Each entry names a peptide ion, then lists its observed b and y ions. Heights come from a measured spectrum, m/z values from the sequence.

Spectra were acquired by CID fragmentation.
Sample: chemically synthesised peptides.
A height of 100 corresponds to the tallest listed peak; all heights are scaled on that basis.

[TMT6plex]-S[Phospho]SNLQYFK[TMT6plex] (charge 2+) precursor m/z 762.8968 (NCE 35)
376.276 (46%) [y1]
397.169 (20%) [b1]
484.201 (2%) [b2]
523.344 (58%) [y2]
598.244 (16%) [b3]
686.407 (100%) [y3]
711.328 (30%) [b4]
814.466 (60%) [y4]
839.386 (39%) [b5]
927.550 (38%) [y5]
1002.450 (30%) [b6]
1041.593 (26%) [y6]
1128.625 (78%) [y7]
1149.518 (28%) [b7]

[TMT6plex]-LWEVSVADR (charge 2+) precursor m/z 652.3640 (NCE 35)
230.629 (53%) [y4++]
290.146 (6%) [y2]
343.254 (35%) [b1]
361.183 (5%) [y3]
388.201 (3%) [y7++]
460.251 (9%) [y4]
481.241 (5%) [y8++]
529.334 (37%) [b2]
547.283 (35%) [y5]
646.352 (42%) [y6]
658.376 (39%) [b3]
757.445 (35%) [b4]
775.394 (33%) [y7]
844.477 (29%) [b5]
943.545 (18%) [b6]
961.474 (75%) [y8]
1014.582 (22%) [b7]
1129.609 (100%) [b8]

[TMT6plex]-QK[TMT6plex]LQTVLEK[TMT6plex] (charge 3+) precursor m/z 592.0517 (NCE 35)
358.229 (32%) [b1]
359.239 (3%) [y4++]
376.276 (42%) [y1]
414.789 (20%) [b3++]
478.818 (100%) [b4++]
505.318 (46%) [y2]
529.342 (66%) [b5++]
530.334 (50%) [y7++]
578.876 (76%) [b6++]
618.402 (81%) [y3]
635.418 (55%) [b7++]
699.940 (52%) [b8++]
708.963 (37%) [y8++]
715.487 (2%) [b2]
717.471 (36%) [y4]
818.518 (36%) [y5]
828.571 (4%) [b3]
946.577 (12%) [y6]
956.629 (4%) [b4]
1057.677 (1%) [b5]
1059.661 (5%) [y7]
1156.745 (2%) [b6]

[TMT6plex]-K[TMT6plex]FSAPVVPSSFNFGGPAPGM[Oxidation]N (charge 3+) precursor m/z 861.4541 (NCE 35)
434.170 (15%) [y4]
446.786 (2%) [b4++]
544.847 (7%) [b6++]
594.381 (18%) [b7++]
602.260 (2%) [y6]
659.282 (1%) [y7]
686.424 (1%) [b9++]
716.303 (3%) [y8]
729.940 (1%) [b10++]
803.474 (3%) [b11++]
934.030 (10%) [b13++]
962.540 (7%) [b14++]
991.051 (9%) [b15++]
1075.096 (100%) [b17++]
1152.133 (1%) [b19++]
1187.755 (2%) [b7]
1395.600 (4%) [y14]

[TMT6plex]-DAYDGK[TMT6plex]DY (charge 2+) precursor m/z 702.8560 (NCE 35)
345.197 (12%) [b1]
416.234 (6%) [b2]
530.761 (9%) [y7++]
554.806 (8%) [b6++]
579.298 (6%) [b3]
612.319 (100%) [b7++]
711.387 (41%) [y4]
826.414 (7%) [y5]
989.478 (6%) [y6]
1060.515 (13%) [y7]

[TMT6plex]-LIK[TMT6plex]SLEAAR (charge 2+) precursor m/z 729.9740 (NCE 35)
246.156 (2%) [y2]
317.193 (50%) [y3]
343.254 (32%) [b1]
446.236 (11%) [y4]
450.818 (11%) [b4++]
456.338 (19%) [b2]
502.309 (8%) [y7++]
507.360 (20%) [b5++]
559.320 (32%) [y5]
571.881 (87%) [b6++]
607.400 (77%) [b7++]
642.918 (100%) [b8++]
646.352 (35%) [y6]
813.596 (30%) [b3]
900.628 (12%) [b4]
1003.610 (41%) [y7]
1013.712 (18%) [b5]
1116.694 (43%) [y8]
1142.755 (83%) [b6]
1213.792 (26%) [b7]
1284.829 (52%) [b8]

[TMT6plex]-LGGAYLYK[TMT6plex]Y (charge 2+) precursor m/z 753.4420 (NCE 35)
343.254 (8%) [b1]
400.276 (4%) [b2]
457.297 (4%) [b3]
489.779 (2%) [y5++]
528.334 (8%) [b4]
539.339 (27%) [y2]
662.905 (100%) [b8++]
691.398 (9%) [b5]
702.402 (11%) [y3]
804.482 (10%) [b6]
815.486 (8%) [y4]
967.545 (8%) [b7]
978.550 (10%) [y5]
1049.587 (4%) [y6]
1106.608 (4%) [y7]
1163.630 (21%) [y8]

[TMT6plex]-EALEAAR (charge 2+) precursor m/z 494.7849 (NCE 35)
175.119 (46%) [y1]
223.622 (1%) [y4++]
246.156 (5%) [y2]
280.164 (3%) [y5++]
315.682 (2%) [y6++]
317.193 (66%) [y3]
359.213 (23%) [b1]
430.250 (19%) [b2]
446.236 (14%) [y4]
543.334 (24%) [b3]
559.320 (11%) [y5]
630.357 (27%) [y6]
672.377 (100%) [b4]
743.414 (54%) [b5]
814.451 (46%) [b6]

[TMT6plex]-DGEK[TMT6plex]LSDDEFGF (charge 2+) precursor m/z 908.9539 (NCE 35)
345.197 (13%) [b1]
402.219 (2%) [b2]
531.261 (9%) [b3]
544.821 (6%) [b6++]
602.335 (76%) [b7++]
643.827 (2%) [y9++]
659.848 (100%) [b8++]
708.348 (1%) [y10++]
724.369 (52%) [b9++]
729.273 (2%) [y6]
736.859 (1%) [y11++]
797.904 (43%) [b10++]
816.305 (2%) [y7]
826.414 (40%) [b11++]
888.519 (4%) [b4]
1001.603 (4%) [b5]
1088.635 (1%) [b6]
1203.662 (3%) [b7]
1286.647 (6%) [y9]
1318.689 (3%) [b8]
1447.732 (2%) [b9]
1472.711 (14%) [y11]

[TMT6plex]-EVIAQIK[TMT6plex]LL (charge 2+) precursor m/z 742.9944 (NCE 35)
358.268 (1%) [y4++]
359.213 (24%) [b1]
457.815 (2%) [y6++]
458.281 (27%) [b2]
571.365 (26%) [b3]
602.444 (21%) [y3]
620.905 (100%) [b7++]
642.402 (17%) [b4]
677.447 (88%) [b8++]
715.528 (13%) [y4]
770.461 (20%) [b5]
843.586 (14%) [y5]
883.545 (15%) [b6]
914.624 (33%) [y6]
1027.708 (25%) [y7]
1126.776 (17%) [y8]

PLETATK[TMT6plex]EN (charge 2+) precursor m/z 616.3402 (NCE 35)
211.144 (6%) [b2]
262.103 (2%) [y2]
340.187 (12%) [b3]
396.227 (1%) [y5++]
441.234 (9%) [b4]
485.792 (30%) [b7++]
511.272 (5%) [y7++]
512.271 (9%) [b5]
550.313 (100%) [b8++]
567.814 (9%) [y8++]
720.409 (27%) [y4]
791.446 (14%) [y5]
892.494 (18%) [y6]
970.577 (7%) [b7]
1021.536 (12%) [y7]
1099.620 (1%) [b8]
1134.620 (1%) [y8]

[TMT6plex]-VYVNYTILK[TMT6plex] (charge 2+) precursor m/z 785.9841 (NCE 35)
329.239 (100%) [b1]
376.276 (97%) [y1]
489.360 (88%) [y2]
490.803 (64%) [y6++]
492.302 (94%) [b2]
540.337 (6%) [y7++]
591.370 (67%) [b3]
602.444 (42%) [y3]
621.868 (9%) [y8++]
703.492 (64%) [y4]
705.413 (94%) [b4]
866.555 (73%) [y5]
868.477 (85%) [b5]
969.524 (18%) [b6]
980.598 (33%) [y6]
1079.666 (15%) [y7]
1082.608 (39%) [b7]
1195.692 (9%) [b8]
1242.729 (12%) [y8]